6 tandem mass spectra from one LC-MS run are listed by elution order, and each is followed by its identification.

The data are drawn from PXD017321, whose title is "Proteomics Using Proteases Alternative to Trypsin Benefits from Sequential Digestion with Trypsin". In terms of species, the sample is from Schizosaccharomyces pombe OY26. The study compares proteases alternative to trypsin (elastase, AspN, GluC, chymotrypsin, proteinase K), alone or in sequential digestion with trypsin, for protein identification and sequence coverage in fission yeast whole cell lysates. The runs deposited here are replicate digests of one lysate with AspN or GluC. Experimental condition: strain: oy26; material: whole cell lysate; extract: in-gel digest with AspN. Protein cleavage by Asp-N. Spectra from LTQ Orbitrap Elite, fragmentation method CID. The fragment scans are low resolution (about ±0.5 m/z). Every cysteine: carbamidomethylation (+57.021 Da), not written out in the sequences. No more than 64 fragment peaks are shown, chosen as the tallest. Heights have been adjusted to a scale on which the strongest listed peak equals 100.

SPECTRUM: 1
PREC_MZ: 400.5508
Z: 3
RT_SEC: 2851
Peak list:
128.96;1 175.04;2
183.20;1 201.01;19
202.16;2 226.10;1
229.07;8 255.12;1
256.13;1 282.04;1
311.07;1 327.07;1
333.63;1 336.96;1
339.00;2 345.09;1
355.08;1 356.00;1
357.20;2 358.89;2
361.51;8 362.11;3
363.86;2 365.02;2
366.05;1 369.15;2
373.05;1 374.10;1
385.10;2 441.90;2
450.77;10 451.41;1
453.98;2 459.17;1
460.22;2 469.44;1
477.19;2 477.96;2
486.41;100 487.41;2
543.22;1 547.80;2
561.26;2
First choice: DLANPKTGIDR
Match confidence: 99%
Calculated mass: 1198.6306 Da; Species: Schizosaccharomyces pombe
Fragment annotation:
175.04,y1+
460.22,y4+
561.26,y5+
450.77,y8++
486.41,y9++
229.07,b2+
477.19,y9-H2O++
201.01,a2+

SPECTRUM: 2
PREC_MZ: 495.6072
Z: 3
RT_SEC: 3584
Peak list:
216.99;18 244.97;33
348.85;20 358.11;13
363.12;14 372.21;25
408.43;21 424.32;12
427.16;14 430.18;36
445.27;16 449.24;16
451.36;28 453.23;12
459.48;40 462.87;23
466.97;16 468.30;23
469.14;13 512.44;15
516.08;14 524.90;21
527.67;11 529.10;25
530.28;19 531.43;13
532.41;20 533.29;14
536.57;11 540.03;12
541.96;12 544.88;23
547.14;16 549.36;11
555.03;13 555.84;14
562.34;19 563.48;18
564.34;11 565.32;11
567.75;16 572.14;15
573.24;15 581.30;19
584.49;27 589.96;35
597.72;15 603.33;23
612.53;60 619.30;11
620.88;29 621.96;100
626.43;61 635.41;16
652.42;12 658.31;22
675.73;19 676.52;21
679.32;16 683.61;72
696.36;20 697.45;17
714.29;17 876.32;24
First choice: DEIAKTIPRVQNT
Match confidence: 99%
Calculated mass: 1483.7995 Da; Species: Schizosaccharomyces pombe
Fragment annotation:
714.29,y6+
529.10,y9++
620.88,y11++
244.97,b2+
358.11,b3+
658.31,b6+
562.34,b10++
626.43,b11++
683.61,b12++
216.99,a2+ or y2-NH3+

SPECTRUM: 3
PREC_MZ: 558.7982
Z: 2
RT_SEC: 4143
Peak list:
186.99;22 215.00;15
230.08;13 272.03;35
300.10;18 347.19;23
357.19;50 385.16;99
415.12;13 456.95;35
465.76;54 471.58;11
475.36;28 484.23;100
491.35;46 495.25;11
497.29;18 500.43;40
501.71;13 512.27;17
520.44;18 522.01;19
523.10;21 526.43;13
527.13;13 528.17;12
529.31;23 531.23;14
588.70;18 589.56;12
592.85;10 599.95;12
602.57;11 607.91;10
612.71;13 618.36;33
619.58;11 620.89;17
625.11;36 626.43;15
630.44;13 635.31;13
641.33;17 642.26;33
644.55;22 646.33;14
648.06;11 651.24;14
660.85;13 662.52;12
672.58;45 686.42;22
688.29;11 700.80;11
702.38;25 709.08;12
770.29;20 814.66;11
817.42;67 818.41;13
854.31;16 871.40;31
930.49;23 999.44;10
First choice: DAIDNIQTKV
Match confidence: 99%
Calculated mass: 1115.5823 Da; Species: Schizosaccharomyces pombe
Fragment annotation:
347.19,y3+
475.36,y4+
702.38,y6+
817.42,y7+
930.49,y8+
465.76,y8++
186.99,b2+
300.10,b3+
415.12,b4+
529.31,b5+
642.26,b6+
770.29,b7+
871.40,b8+
999.44,b9+
500.43,b9++
272.03,a3+
818.41,y7+ M+1

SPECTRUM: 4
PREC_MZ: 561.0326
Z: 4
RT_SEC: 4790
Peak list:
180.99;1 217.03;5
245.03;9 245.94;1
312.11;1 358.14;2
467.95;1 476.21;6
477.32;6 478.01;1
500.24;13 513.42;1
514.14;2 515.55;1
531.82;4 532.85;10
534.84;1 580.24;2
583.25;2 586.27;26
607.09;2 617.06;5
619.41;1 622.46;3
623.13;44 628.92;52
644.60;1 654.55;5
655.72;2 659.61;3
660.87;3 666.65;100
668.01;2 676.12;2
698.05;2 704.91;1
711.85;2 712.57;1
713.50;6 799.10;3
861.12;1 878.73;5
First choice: DEIQCGLGRSGDLWAHSIVK
Match confidence: 99%
Calculated mass: 2240.1008 Da; Species: Schizosaccharomyces pombe
Fragment annotation:
583.25,y5+
654.55,y6+
607.09,y11++
713.50,y13++
476.21,y13+++
532.85,y15+++
878.73,y16++
586.27,y16+++
628.92,y17+++
666.65,y18+++
245.03,b2+
358.14,b3+
217.03,a2+
655.72,y6+ M+1

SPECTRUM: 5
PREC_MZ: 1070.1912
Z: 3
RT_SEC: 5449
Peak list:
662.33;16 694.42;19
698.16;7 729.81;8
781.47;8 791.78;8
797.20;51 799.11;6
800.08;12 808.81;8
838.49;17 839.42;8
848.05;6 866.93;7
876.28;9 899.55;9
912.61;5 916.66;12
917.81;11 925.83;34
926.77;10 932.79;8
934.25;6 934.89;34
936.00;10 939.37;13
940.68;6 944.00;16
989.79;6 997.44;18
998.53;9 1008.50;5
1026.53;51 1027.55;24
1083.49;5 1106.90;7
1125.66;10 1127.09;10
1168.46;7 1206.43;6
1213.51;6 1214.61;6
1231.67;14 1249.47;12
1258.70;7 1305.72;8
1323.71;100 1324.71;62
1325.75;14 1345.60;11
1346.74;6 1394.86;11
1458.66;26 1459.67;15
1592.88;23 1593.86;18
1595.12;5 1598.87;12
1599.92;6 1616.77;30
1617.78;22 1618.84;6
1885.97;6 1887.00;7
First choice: DSNSQTHNISFNIGTPTAPTVSTGSPAVASLH
Match confidence: 90%
Calculated mass: 3207.5432 Da; Species: Schizosaccharomyces pombe
Fragment annotation:
694.42,y7+
781.47,y8+
838.49,y9+
939.37,y10+
1026.53,y11+
1125.66,y12+
1323.71,y14+
662.33,y14++
1592.88,y17+
797.20,y17++
876.28,y19++
932.79,y20++
989.79,y21++
997.44,b9+
1231.67,b11+
1345.60,b12+
1458.66,b13+
729.81,b13++
1616.77,b15+
808.81,b15++
1885.97,b18+
1008.50,y11-H2O+
1305.72,y14-H2O+
866.93,y19-H2O++
1213.51,b11-H2O+
934.89,b18-H2O++ or b18-NH3++
1394.86,y15+ or y28-NH3++
839.42,y9+ M+1
998.53,b9+ M+1
1027.55,y11+ M+1
1324.71,y14+ M+1
1346.74,b12+ M+1
1459.67,b13+ M+1
1593.86,y17+ M+1
1617.78,b15+ M+1
1887.00,b18+ M+1

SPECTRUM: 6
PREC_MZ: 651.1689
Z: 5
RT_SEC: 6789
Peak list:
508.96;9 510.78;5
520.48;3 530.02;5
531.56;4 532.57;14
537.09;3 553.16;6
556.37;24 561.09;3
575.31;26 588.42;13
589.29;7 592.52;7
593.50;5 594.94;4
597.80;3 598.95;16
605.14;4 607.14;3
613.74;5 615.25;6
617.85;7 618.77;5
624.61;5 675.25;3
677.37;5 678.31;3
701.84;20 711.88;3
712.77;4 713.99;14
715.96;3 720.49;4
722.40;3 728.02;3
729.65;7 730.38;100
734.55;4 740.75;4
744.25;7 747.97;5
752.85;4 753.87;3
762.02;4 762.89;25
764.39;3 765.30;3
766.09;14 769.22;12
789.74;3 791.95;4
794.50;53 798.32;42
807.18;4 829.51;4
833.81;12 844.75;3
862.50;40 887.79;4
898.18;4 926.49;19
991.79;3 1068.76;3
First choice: DIKFVSLVHNTVLGAAGAGILNAEVAVKKGLM(ox)
Match confidence: 90%
Calculated mass: 3250.8112 Da; Species: Schizosaccharomyces pombe
Fragment annotation:
588.42,y11++
730.38,y14++
833.81,b16++
556.37,b16+++
598.95,b18+++
926.49,b19++